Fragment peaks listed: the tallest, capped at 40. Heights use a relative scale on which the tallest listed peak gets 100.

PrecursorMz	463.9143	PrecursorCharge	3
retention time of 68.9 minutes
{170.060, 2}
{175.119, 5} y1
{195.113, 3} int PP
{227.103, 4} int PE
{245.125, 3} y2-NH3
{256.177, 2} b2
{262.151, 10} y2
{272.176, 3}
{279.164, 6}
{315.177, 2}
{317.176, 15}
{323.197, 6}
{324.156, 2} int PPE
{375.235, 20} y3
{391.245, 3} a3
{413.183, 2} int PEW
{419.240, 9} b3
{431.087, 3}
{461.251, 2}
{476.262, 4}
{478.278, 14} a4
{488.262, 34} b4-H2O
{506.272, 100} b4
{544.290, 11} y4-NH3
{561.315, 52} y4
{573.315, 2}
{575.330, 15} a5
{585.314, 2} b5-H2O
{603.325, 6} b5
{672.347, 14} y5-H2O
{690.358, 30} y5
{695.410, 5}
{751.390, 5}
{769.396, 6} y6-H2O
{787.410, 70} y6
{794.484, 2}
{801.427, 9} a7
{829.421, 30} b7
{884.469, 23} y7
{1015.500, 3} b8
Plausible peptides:
1. RVYSPPEWISR | very high, 99%
PTMs: none
Chemical formula: C64H96N18O17
Calculated monoisotopic mass: 1388.7201 Da
Error: +0.7 ppm
Explained intensity: 90%
Protein match: Serine/threonine-protein kinase pim-2 (PIM2, Q9P1W9)
Order not fixed by the main ion series: R1-V2

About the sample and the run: The sample was prepared from Homo sapiens. Sample conditions: material: primary tumor tissue (colon); clinical group: colorectal adenocarcinoma; extract: HLA class I peptides (W6/32 immunoprecipitation). Digestion: none; peptides measured without protease treatment. Which instrument? Orbitrap Ascend.